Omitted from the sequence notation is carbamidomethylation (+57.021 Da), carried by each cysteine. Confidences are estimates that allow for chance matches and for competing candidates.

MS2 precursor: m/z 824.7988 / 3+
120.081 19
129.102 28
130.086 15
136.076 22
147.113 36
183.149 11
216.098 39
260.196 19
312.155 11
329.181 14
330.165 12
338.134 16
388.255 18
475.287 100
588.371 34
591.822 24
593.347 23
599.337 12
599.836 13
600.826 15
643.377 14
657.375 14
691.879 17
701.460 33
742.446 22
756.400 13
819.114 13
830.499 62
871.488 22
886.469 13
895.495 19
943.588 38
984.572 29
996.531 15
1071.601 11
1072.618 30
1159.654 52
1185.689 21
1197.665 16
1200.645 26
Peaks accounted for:
129.102	y1-H2O
130.086	y1-NH3
147.113	y1
216.098	b2
260.196	y2
312.155	b3-NH3
329.181	b3
330.165	internal ELS
388.255	y3
475.287	y4
588.371	y5
591.822	b11-H2O 2+
600.826	b11 2+
643.377	b6
657.375	b12 2+
691.879	b13-H2O 2+
701.460	y6
742.446	b7
756.400	b14-H2O 2+
830.499	y7
871.488	b8
886.469	b16 2+
943.588	y8
984.572	b9
1071.601	b10
1072.618	y9
1159.654	y10
1200.645	b11
Leading candidate: SQLSKVVELSELSELELLSQIK
Confidence in the match: near certain, 99%
Also possible: none
PTMs: none; Molecular formula: C109H190N26O38; Matched intensity: 79%; Backbone bonds with an ion: 18 of 21; Observed mass: 2471.375 Da; Stretches of unproven order: S1-Q2, S4-V6

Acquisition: The sample: run type: standard. Acquired with HCD fragmentation. Origin: chemical peptide synthesis.